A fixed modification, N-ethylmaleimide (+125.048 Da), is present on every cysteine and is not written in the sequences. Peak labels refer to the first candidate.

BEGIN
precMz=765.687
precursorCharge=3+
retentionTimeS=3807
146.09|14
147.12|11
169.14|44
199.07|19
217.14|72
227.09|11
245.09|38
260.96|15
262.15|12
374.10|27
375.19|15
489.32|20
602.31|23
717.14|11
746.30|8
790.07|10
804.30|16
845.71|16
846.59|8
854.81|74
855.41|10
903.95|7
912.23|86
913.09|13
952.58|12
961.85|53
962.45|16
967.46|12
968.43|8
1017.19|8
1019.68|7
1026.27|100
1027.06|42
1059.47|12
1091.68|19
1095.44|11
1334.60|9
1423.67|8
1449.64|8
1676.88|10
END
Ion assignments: 147.12 -> y1+, 262.15 -> y2+, 375.19 -> y3+, 489.32 -> y5+, 602.31 -> y6+, 804.30 -> y8+, 967.46 -> y9+, 1095.44 -> y10+, 854.81 -> y15++, 912.23 -> y16++, 961.85 -> y17++, 1026.27 -> y18++, 1091.68 -> y19++, 245.09 -> b2+, 374.10 -> b3+, 717.14 -> b6+, 746.30 -> b12++, 903.95 -> b15++, 1017.19 -> y18-H2O++, 227.09 -> b2-H2O+, 855.41 -> b7-H2O+, 217.14 -> a2+, 790.07 -> y14++ or b13++, 968.43 -> y9+ isotope
Match: [Acetyl]-AMEVDERPTEQYSDIGGLDK
Est. probability: 0.80
Could also be: none close
Neutral mass: 2294.039 Da

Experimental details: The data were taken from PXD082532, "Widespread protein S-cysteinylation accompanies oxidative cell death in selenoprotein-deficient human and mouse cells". Species in the dataset: Homo sapiens and Mus musculus. Recorded for this sample: extract: in-gel tryptic digest. Proteins were subjected to digestion with trypsin. Note that the data were acquired on Orbitrap Fusion Lumos with HCD fragmentation. Low-resolution MS/MS; allow 0.5 m/z on fragment masses.